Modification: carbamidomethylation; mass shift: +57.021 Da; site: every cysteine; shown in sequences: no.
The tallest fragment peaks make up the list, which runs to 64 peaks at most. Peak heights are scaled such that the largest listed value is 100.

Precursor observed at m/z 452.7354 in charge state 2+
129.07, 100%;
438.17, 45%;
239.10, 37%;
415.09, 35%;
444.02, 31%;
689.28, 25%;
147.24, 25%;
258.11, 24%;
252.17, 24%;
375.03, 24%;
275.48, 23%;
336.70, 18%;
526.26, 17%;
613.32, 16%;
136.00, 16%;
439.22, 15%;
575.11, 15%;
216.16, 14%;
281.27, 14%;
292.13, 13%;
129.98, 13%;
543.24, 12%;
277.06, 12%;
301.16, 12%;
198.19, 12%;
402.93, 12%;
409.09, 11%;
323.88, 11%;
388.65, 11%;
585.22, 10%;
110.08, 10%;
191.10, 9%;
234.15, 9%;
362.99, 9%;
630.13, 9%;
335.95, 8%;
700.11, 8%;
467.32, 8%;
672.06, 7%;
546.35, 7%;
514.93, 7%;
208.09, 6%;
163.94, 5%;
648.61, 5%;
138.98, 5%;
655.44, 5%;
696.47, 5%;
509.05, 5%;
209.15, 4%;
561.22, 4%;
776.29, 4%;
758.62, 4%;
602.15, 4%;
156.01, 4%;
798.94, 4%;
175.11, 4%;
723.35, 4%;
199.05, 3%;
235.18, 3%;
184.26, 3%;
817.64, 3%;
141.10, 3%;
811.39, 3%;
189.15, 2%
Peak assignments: y1 +K at 147.24, y3 +YQ at 438.17, y4 +H at 575.11, y5 +N at 689.28, b2 +SK at 216.16, b4 +NH at 467.32, b5 +Y at 630.13, y1-H2O at 129.07, y2-NH3 at 258.11, b2-H2O at 198.19, b5-NH3 at 613.32, precursor-H2O^2 at 444.02, imm H at 110.08, imm Y at 136.00, y3+i at 439.22
Interpretation: SKNHYQK
ID confidence: 98%
Modified residues: none
Intensity explained: 44%
Cleavages seen: 5 of 6
Order taken from the database: S1-K2

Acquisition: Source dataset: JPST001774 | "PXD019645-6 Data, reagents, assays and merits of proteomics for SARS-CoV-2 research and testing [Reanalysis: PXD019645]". Digested with trypsin. Acquisition instrument: Orbitrap Fusion Lumos. Expect fragment mass errors of up to 0.5 m/z.